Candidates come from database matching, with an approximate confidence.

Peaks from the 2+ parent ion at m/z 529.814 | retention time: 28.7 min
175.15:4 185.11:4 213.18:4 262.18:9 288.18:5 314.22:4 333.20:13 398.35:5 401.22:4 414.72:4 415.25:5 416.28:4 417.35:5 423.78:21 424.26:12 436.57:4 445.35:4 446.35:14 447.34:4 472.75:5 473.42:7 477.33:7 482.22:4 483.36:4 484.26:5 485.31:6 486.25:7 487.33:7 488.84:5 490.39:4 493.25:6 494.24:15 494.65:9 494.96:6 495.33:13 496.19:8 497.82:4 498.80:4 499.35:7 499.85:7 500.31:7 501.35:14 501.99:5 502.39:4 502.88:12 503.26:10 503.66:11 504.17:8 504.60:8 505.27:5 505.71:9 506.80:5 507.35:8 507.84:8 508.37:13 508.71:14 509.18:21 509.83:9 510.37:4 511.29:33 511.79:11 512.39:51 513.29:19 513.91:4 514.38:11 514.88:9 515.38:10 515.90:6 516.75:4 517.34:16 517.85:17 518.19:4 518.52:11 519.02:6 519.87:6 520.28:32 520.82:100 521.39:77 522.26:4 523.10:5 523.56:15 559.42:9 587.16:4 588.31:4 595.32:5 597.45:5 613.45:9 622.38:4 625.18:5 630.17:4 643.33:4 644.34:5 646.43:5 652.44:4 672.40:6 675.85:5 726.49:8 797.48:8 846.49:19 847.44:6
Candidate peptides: {"VLTE[Carbamidomethyl]IIASR": "90%"}
Modifications: carbamidomethylation on E4
Calculated mass: 1057.6132 Da
Source protein: Annexin A5 (ANXA5, P08758)
Location: 109-117
Taxon: Homo sapiens
Order taken from the database: V1-L2
Peak assignments: 175.15 -> y1, 262.18 -> y2, 333.20 -> y3, 446.35 -> y4, 559.42 -> y5, 846.49 -> y7, 423.78 -> y7^2, 213.18 -> b2, 314.22 -> b3, 613.45 -> b5, 726.49 -> b6, 797.48 -> b7, 595.32 -> b5-H2O, 185.11 -> a2, 520.82 -> p-H2O^2, 447.34 -> y4+i, 847.44 -> y7+i

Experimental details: Derived from Homo sapiens. Sample conditions: strain: primary aortic vascular smooth muscle cells; material: decellularized extracellular matrix; genotype: Sox9 overexpression; treatment: EGFP-CMV-Sox9 adenovirus; cell state: young (early passage). Digestion was done with trypsin. The spectra were recorded on Orbitrap Fusion Lumos. Fragment tolerance: 0.5 m/z.